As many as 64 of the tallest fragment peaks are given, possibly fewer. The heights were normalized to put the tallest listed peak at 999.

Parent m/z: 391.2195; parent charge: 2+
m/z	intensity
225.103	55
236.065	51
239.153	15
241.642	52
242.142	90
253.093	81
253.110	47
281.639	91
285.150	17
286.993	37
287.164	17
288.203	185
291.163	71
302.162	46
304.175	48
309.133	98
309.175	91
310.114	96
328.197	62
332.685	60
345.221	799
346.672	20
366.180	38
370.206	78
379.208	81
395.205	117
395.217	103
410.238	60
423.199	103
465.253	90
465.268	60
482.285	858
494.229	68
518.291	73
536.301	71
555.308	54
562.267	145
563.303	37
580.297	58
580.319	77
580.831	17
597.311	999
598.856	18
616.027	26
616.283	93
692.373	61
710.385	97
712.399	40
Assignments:
mz,ion
288.203,y2 +LR
345.221,y3 +G
482.285,y4 +H
241.642,y4++
597.311,y5 +D
710.385,y6 +L
494.229,b5
328.197,y3-NH3
465.253,y4-NH3
692.373,y6-H2O
253.093,internal DH
310.114,internal DHG
Ranking:
1. ALDHGLR | 0.98
Modifications: none
Chemical formula: C33H56N12O10
Matched intensity: 61%
Bonds covered: 5 of 6

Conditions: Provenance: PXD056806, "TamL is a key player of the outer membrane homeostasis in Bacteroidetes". organism=Flavobacterium johnsoniae. Conditions of this sample: medium: CYE medium. Digest: trypsin. Spectrometer: timsTOF Pro.